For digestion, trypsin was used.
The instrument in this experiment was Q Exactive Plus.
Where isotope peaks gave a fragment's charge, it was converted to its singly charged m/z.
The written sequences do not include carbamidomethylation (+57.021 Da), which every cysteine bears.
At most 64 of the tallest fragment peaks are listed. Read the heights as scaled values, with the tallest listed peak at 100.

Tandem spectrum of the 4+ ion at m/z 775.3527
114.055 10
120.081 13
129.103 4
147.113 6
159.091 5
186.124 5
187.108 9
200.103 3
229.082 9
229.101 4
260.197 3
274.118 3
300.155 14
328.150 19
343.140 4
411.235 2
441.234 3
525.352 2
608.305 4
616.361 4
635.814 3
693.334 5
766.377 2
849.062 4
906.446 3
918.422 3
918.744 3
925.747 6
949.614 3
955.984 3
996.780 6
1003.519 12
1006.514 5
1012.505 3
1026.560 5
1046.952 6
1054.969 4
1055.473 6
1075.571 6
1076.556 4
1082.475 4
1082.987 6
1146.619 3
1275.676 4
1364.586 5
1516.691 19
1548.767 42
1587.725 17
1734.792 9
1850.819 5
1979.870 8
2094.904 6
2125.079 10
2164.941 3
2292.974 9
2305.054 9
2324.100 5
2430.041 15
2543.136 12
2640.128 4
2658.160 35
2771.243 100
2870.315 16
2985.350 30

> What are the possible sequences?
[Acetyl]-ADVLDLHEAGGEDFAMDEDGDESIHKLK (firm, 99%)

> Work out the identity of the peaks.
| m/z | ion |
|---|---|
| 114.055 | b1 |
| 120.081 | imm. F |
| 129.103 | y1-H2O |
| 147.113 | y1 |
| 229.082 | b2 |
| 260.197 | y2 |
| 300.155 | a3 |
| 328.150 | b3 |
| 441.234 | b4 |
| 525.352 | y4 |
| 635.814 | y11^2 |
| 693.334 | y12^2 |
| 1026.560 | y9 |
| 1046.952 | y19^2 |
| 1082.475 | y20^2 |
| 1364.586 | b13 |
| 1516.691 | y13 |
| 1587.725 | y14 |
| 1734.792 | y15 |
| 2292.974 | y21 |
| 2430.041 | y22 |
| 2543.136 | y23 |
| 2640.128 | y24-H2O |
| 2658.160 | y24 |
| 2771.243 | y25 |
| 2870.315 | y26 |
| 2985.350 | y27 |

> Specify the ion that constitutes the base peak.
The identity of the m/z 2771.243 peak is y25: the last 25 residues (LDLHEAGGEDFAMDEDGDESIHKLK), charge 1+.